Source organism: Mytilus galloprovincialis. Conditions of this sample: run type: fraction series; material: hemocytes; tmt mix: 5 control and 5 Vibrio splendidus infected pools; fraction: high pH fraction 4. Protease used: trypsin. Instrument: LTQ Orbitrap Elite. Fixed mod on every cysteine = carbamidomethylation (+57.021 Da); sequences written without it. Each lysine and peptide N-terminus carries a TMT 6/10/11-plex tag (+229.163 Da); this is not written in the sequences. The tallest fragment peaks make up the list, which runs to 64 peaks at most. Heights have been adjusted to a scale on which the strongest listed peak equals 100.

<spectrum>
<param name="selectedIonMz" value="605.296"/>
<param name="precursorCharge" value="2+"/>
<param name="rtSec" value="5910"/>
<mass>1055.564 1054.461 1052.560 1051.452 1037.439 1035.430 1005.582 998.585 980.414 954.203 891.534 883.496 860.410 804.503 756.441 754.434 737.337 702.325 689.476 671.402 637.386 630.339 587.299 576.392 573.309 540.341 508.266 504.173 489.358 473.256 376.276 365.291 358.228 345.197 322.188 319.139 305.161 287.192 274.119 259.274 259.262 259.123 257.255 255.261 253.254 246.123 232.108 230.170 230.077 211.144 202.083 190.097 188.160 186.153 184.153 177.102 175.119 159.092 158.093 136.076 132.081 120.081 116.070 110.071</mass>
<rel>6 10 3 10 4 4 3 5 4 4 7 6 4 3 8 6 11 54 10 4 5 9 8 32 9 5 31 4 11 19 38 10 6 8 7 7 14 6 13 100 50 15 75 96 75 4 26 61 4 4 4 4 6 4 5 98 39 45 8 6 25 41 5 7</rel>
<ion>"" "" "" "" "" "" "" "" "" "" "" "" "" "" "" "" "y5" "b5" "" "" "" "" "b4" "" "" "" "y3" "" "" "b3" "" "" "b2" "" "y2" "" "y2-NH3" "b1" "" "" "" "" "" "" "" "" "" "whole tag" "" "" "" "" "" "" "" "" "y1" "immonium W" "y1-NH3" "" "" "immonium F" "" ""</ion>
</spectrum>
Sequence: GADNDWFR 99%
Mods: only the fixed ones; Bond coverage: 7 of 7; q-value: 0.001